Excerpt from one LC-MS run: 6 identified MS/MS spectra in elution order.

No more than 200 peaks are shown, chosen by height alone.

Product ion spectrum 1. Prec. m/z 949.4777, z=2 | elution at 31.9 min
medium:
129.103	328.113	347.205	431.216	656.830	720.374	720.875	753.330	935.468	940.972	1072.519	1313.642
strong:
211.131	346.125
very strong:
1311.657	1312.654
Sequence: ETDIKPAAHLTC(cam)VDATR
Probability: 90%
Peak identities:
- b3-H2O, 328.113
- b3, 346.125
- y3, 347.205
- y13^2, 720.374
- y13^2+i, 720.875
- y8, 935.468
- p-NH3^2, 940.972
- y9, 1072.519
- y12, 1311.657
- y12+i, 1312.654

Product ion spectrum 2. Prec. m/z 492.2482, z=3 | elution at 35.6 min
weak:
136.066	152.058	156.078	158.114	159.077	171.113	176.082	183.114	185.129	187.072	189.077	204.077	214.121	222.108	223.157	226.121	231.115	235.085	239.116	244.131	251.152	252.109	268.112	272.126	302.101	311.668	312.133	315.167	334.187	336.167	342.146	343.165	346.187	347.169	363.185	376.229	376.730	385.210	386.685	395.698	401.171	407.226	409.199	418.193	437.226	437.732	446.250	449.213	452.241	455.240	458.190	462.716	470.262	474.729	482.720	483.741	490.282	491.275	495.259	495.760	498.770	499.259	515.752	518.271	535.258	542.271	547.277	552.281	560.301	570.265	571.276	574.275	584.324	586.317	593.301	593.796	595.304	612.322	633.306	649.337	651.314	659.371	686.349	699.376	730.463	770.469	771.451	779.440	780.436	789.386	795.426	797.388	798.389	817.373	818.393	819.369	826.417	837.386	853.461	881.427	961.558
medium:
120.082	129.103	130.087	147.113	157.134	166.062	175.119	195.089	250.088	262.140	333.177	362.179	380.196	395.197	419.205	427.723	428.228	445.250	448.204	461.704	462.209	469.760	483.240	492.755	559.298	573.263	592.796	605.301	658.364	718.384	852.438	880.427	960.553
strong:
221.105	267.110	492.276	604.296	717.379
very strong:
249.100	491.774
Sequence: (pyro)-QFINHGHVNVNGR
Probability: 90%
Peak identities:
- imm F, 120.082
- y1, 175.119
- a2, 231.115
- y3, 346.187
- b7^2, 409.199
- y4, 445.250
- y4+i, 446.250
- y12^3, 455.240
- y9^2, 495.259
- y9^2+i, 495.760
- b9^2, 515.752
- y5-NH3, 542.271
- y10^2, 552.281
- y5, 559.298
- y5+i, 560.301
- y6, 658.364
- y6+i, 659.371
- a7, 789.386
- y7, 795.426
- b7, 817.373
- y8, 852.438

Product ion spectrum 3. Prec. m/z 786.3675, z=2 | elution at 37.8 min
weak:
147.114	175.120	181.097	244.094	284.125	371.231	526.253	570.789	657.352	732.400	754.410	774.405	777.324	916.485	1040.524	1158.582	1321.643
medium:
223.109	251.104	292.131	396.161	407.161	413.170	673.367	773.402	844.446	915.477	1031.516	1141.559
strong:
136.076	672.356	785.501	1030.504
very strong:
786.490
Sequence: YSYQDAATPGEEIK
Probability: 99%
Peak identities:
- imm Y, 136.076
- y1, 147.114
- a2, 223.109
- internal-QD, 244.094
- b2, 251.104
- internal-PGE, 284.125
- internal-YQ, 292.131
- y3-H2O, 371.231
- b3-H2O, 396.161
- internal-YQD, 407.161
- internal-PGEE, 413.170
- internal-PGEEI, 526.253
- y11-H2O^2, 570.789
- y6, 672.356
- y7, 773.402
- y7+i, 774.405
- y8, 844.446
- y9, 915.477
- y9+i, 916.485
- y10, 1030.504
- y10+i, 1031.516
- y11-NH3, 1141.559
- y11, 1158.582
- y12, 1321.643

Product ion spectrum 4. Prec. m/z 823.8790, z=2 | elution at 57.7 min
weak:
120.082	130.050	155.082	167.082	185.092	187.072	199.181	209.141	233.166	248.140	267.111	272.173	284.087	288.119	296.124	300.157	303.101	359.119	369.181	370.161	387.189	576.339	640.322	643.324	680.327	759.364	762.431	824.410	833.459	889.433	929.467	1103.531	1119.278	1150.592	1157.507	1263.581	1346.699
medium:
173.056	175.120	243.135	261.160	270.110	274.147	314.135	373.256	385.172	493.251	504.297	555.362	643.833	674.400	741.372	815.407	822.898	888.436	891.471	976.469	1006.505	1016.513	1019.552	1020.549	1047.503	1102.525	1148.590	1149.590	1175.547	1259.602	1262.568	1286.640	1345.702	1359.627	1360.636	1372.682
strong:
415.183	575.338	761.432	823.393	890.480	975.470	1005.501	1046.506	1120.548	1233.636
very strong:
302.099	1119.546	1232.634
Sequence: ATDPSEASFTFGNFR
Probability: 99%
Peak identities:
- imm F, 120.082
- b2-H2O, 155.082
- y1, 175.120
- b3-H2O, 270.110
- b3, 288.119
- internal-TDP-H2O, 296.124
- internal-TDP, 314.135
- b4, 385.172
- y4, 493.251
- y5, 640.322
- y12^2, 680.327
- y6, 741.372
- y7, 888.436
- y7+i, 889.433
- y8, 975.470
- y8+i, 976.469
- y9, 1046.506
- y9+i, 1047.503
- y10, 1175.547
- y11, 1262.568
- y11+i, 1263.581
- y12, 1359.627
- y12+i, 1360.636
Likely co-fragmented peptide: DGEILNDESVAMVVR [z=2] - b2 173.056, b3 302.099, y3 373.256, b4 415.183, y4 504.297, y5 575.338, y6 674.400, y7 761.432, y8 890.480, y9 1005.501, y10 1119.546, y11 1232.634

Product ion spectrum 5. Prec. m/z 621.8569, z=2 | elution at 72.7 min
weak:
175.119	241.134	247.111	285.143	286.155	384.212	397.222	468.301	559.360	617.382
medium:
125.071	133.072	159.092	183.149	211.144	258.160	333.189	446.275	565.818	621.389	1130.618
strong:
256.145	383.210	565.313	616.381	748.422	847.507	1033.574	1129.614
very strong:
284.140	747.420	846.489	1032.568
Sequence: IPWVMGLIGTR
Probability: 99%
Peak identities:
- imm W, 159.092
- y1, 175.119
- a2, 183.149
- b2, 211.144
- internal-PW-CO, 256.145
- internal-WV-CO, 258.160
- internal-PW, 284.140
- internal-PW+i, 285.143
- internal-WV, 286.155
- y3, 333.189
- internal-PWV, 383.210
- internal-PWV+i, 384.212
- b3, 397.222
- y4, 446.275
- y5, 559.360
- y10^2, 565.313
- y10^2+i, 565.818
- y6, 616.381
- y6+i, 617.382
- y7, 747.420
- y7+i, 748.422
- y8, 846.489
- y9, 1032.568
- y9+i, 1033.574
- y10, 1129.614
- y10+i, 1130.618

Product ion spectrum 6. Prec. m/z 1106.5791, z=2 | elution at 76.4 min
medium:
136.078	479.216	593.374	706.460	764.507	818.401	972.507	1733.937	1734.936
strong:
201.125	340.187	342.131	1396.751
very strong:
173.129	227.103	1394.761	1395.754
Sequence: TVYDPEIPADIYELGLIYK
Probability: 90%
Peak identities:
- imm Y, 136.078
- a2, 173.129
- b2, 201.125
- internal-PE, 227.103
- internal-PEI, 340.187
- internal-DPE, 342.131
- b4, 479.216
- y5, 593.374
- y6, 706.460
- b7, 818.401
- y12, 1394.761
- y12+i, 1395.754
- y12+2i, 1396.751
- y15, 1733.937
- y15+i, 1734.936

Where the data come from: The sample was sourced from Brucella abortus. Recorded for this sample: strain: 104-M; material: cells. Digestion protease: trypsin. Data acquired on Q Exactive.